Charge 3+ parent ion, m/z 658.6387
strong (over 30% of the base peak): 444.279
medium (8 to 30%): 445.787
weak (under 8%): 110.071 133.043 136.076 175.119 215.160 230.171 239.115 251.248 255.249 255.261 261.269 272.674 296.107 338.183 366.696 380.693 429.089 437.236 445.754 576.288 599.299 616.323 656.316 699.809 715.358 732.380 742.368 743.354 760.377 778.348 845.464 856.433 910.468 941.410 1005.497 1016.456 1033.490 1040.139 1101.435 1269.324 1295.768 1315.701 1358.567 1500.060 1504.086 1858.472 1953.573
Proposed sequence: (tmt)-RDDGSIC(cam)YSDTHYR
Confidence in the match: high
Not ruled out: none in contention
Theoretical neutral mass: 1972.8900 Da
Precursor mass error: +2.1 ppm
Peak identities: 110.07 [H immonium], 133.04 [C(cam) immonium], 136.08 [Y immonium], 175.12 [y1], 230.17 [cleaved tag], 338.18 [y2], 380.69 [b5(2+)], 437.24 [b6(2+)], 576.29 [y4], 599.30 [b3-NH3], 616.32 [b3], 656.32 [b4-NH3], 699.81 [b10(2+)], 732.38 [a5], 742.37 [b5-H2O], 743.35 [b5-NH3], 760.38 [b5], 778.35 [y6], 856.43 [b6-NH3], 941.41 [y7], 1005.50 [a7], 1016.46 [b7-NH3], 1033.49 [b7], 1101.44 [y8], 1358.57 [y11]

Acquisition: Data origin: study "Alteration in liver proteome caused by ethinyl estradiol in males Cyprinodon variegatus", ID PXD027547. This one is from Cyprinodon variegatus. Sample details: run type: fraction series; material: liver; sex: male; TMT mix: 5 ethinyl estradiol 100 ng/L pools and 5 solvent control (DMSO) pools; time: 7 days exposure. Digestion: trypsin. Acquisition instrument: LTQ Orbitrap Elite.